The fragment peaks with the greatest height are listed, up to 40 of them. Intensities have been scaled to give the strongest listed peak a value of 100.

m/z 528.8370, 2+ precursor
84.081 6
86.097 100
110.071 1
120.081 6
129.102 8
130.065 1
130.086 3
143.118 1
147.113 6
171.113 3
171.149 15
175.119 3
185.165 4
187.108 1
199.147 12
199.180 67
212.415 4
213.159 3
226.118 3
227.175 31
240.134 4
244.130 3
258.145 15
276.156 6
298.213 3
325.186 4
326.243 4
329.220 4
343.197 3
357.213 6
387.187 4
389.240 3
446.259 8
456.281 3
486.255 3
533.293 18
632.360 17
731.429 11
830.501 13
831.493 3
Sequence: LIVVVSGLEK
Assignment confidence: very strong
Could also be: none
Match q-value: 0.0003
Protein match: serine-type D-Ala-D-Ala carboxypeptidase (SAMN04488557_3971, A0A1I7NWI3)
Location: 254-263
Precursor neutral mass: 1055.659 Da
Residues the ladder does not order: none
Assignments:
86.097  imm(L/I)
199.180  a2
227.175  b2
533.293  y5
632.360  y6
258.145  y2-H2O
830.501  y8
731.429  y7
129.102  y1-H2O
446.259  y4
276.156  y2
147.113  y1
357.213  y7-H2O++
84.081  imm(K-NH3)
185.165  IV-CO internal
326.243  b3
387.187  SGLE internal
213.159  IV internal
343.197  VVSG internal
130.086  y1-NH3
298.213  VVV internal
171.113  GL internal
389.240  y3
226.118  VSG-H2O internal
244.130  VSG internal
187.108  VS internal
143.118  GL-CO internal

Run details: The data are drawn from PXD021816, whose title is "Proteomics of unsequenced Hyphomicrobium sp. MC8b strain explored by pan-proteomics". The sample was taken from Hyphomicrobium sp. MC8b. Differential label-free shotgun proteomics of the unsequenced dichloromethane-degrading bacterium Hyphomicrobium sp. MC8b grown with dichloromethane or methanol as sole carbon source (five biological replicates each in the study), searched against a pan-proteome database of 13 Hyphomicrobium genomes. The aim was to identify proteins needed for dichloromethane degradation, notably the DcmA dehalogenase. Cell pellets lysed in LDS buffer with bead beating; short SDS-PAGE, single gel band in-gel trypsin digestion; nanoLC C18 90-min gradient on Q Exactive HF, Top20 data-dependent HCD, label-free quantification. Recorded for this sample: strain: MC8b; material: cells; medium: mineral minimal medium; time: exponential phase; genome: PRJEB40967. The proteins had been digested by trypsin. Instrument | Q Exactive HF.